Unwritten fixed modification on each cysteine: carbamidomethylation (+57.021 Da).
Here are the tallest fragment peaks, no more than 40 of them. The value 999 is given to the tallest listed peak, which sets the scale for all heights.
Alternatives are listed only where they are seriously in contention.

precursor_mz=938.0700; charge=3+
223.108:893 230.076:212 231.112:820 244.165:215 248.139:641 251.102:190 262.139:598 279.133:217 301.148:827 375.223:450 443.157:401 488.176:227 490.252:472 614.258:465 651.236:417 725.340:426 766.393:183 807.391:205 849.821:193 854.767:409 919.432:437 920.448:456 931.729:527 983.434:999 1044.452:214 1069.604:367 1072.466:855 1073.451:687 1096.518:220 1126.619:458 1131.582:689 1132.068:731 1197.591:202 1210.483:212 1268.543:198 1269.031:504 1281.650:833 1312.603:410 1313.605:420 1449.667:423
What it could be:
* QFDNYGEEFTMHDTIGCYLDIDK picked at isotope +1 90%
Calculated mass: 2810.1840 Da; From protein: ATP-dependent RNA helicase DDX1 (DDX1, Q92499); Protein positions: 178-200; Residues the ladder does not order: Q1-F2, D3-Y5, G6-M11, G16-C17, Y18-L19, D22-K23
Labelled peaks: 262.14 (y2+), 375.22 (y3+), 490.25 (y4+), 766.39 (y6+), 983.43 (y8+), 1096.52 (y9+), 1197.59 (y10+), 1312.60 (y11+), 1449.67 (y12+), 725.34 (y12++), 1072.47 (y18++), 1268.54 (y21++), 488.18 (b4-NH3+), 651.24 (b5-NH3+), 849.82 (b14-NH3++), 1210.48 (b20-NH3++), 248.14 (a2+), 931.73 (precursor-H2O+++), 230.08 (int(DN)), 1313.61 (y11+ M+1)

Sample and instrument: Sample species: Homo sapiens. The sample: material: cultured cells; medium: RPMI 1640 with 10% fetal calf serum. Protein digestion was performed with trypsin. Ions fragmented via HCD.